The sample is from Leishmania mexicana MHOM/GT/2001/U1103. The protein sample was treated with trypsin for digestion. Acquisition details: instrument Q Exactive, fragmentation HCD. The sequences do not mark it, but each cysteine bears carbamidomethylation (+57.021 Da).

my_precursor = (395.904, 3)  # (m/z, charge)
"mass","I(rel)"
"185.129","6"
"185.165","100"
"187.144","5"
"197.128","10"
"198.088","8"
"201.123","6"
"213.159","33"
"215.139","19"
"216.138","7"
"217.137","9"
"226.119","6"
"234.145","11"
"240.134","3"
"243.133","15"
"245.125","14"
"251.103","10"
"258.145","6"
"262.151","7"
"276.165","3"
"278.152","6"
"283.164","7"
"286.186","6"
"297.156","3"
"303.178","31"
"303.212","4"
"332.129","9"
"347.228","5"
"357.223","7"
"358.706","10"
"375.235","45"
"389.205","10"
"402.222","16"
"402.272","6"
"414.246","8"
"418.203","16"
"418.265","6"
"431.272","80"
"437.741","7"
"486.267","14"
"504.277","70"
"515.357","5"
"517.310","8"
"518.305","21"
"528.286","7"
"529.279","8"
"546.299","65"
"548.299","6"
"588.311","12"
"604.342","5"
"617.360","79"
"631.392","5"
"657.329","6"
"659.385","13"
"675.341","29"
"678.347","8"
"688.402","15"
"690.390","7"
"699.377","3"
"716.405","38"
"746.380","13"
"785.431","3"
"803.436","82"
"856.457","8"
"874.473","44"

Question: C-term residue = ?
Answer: That is lysine (K).

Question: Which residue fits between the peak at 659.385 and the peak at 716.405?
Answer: For a gap of 57.020, the match is glycine (G), with residue mass 57.021.

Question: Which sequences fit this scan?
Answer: VIVASGLDGARK
Estimated confidence: 99%

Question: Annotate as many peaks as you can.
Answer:
  185.165 a2
  803.436 y8
  431.272 y4
  546.299 y5
  874.473 y9
  716.405 y7
  213.159 b2
  402.222 y8++
  659.385 y6
  358.706 y7++
  414.246 y4-NH3
  856.457 y9-H2O
  437.741 y9++
  357.223 y3-NH3
  216.138 y4++
  528.286 y5-H2O
  286.186 y2-NH3
  258.145 VAS internal
  303.212 y2
  785.431 y8-H2O
  699.377 y7-NH3
  240.134 VAS-H2O internal